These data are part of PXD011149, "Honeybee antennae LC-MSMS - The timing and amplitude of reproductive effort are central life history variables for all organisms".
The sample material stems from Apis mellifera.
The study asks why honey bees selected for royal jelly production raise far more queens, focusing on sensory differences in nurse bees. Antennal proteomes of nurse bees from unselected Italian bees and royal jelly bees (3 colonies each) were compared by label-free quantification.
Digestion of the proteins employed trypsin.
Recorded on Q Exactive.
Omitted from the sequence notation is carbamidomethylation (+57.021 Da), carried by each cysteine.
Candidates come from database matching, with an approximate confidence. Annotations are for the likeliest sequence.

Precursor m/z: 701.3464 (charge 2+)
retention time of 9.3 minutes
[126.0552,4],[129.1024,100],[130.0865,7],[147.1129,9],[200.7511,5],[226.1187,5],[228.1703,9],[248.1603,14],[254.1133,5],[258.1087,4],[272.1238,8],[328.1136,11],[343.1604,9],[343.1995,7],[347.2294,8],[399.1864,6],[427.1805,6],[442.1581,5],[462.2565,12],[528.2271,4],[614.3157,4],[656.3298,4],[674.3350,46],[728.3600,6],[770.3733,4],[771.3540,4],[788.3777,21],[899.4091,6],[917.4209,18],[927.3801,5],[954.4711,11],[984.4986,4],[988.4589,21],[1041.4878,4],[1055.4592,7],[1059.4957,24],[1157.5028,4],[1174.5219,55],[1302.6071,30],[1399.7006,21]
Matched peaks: y1 = 147.1129; y2 = 248.1603; y3 = 347.2294; y4 = 462.2565; y6 = 674.3350; y7 = 788.3777; y8 = 917.4209; y9 = 988.4589; y10 = 1059.4957; y11 = 1174.5219; y12 = 1302.6071; b2 = 228.1703; b3 = 343.1995; b6 = 614.3157; b7 = 728.3600; b10 = 1055.4592; y1-H2O = 129.1024; y1-NH3 = 130.0865; y6-H2O = 656.3298; y7-H2O = 770.3733; y7-NH3 = 771.3540; y8-H2O = 899.4091; y10-H2O = 1041.4878; y11-NH3 = 1157.5028; int AAE-H2O = 254.1133; int DAA = 258.1087; int AAE = 272.1238; int PDD = 328.1136; int PDDV = 427.1805; int NPDD = 442.1581; int PDDVT = 528.2271
Rank 1: VKDAAENPDDVTK
Match confidence: confident, 99%
Mods: none
Error: -0.1 ppm
Precursor neutral mass: 1400.678 Da
Order not shown by the fragments: P8-D9